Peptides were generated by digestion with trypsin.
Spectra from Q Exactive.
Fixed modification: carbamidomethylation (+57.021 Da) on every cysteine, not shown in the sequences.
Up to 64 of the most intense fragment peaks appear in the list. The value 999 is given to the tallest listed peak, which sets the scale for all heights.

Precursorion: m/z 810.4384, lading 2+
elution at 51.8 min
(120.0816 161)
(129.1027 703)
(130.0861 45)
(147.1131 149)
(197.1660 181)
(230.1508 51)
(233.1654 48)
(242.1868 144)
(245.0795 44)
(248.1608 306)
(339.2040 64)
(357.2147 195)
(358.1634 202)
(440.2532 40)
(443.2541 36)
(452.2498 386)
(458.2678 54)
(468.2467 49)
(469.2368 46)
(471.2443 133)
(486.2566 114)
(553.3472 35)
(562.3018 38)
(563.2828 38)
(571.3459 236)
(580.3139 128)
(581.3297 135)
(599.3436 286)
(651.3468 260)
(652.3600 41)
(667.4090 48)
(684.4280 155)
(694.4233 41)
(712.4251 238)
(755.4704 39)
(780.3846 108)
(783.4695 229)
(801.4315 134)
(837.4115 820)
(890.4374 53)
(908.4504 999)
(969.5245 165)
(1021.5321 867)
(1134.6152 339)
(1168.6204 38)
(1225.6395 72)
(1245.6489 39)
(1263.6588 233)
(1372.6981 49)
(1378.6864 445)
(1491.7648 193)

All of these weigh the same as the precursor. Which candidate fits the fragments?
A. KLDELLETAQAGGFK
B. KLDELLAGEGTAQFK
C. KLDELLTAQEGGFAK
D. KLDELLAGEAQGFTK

D = KLDELLAGEAQGFTK. Per candidate, the matched b and y ions number 12 for A, 17 for B, 12 for C and 23 for D.

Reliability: secure
Fragment annotation: 120.0816 = F immonium, 129.1027 = y1-H2O, 130.0861 = y1-NH3, 147.1131 = y1, 230.1508 = y2-H2O, 242.1868 = b2, 245.0795 = DE internal, 248.1608 = y2, 339.2040 = b3-H2O, 357.2147 = b3, 358.1634 = LDE internal, 452.2498 = y4, 468.2467 = b4-H2O, 471.2443 = LDEL internal, 486.2566 = b4, 562.3018 = y5-H2O, 563.2828 = y5-NH3, 571.3459 = a5, 580.3139 = y5, 581.3297 = b5-H2O, 599.3436 = b5, 651.3468 = y6, 684.4280 = a6, 712.4251 = b6, 755.4704 = a7, 780.3846 = y7, 783.4695 = b7, 801.4315 = parent-H2O++, 837.4115 = y8, 890.4374 = y9-H2O, 908.4504 = y9, 969.5245 = b9, 1021.5321 = y10, 1134.6152 = y11, 1168.6204 = b11, 1225.6395 = b12, 1245.6489 = y12-H2O, 1263.6588 = y12, 1372.6981 = b13, 1378.6864 = y13, 1491.7648 = y14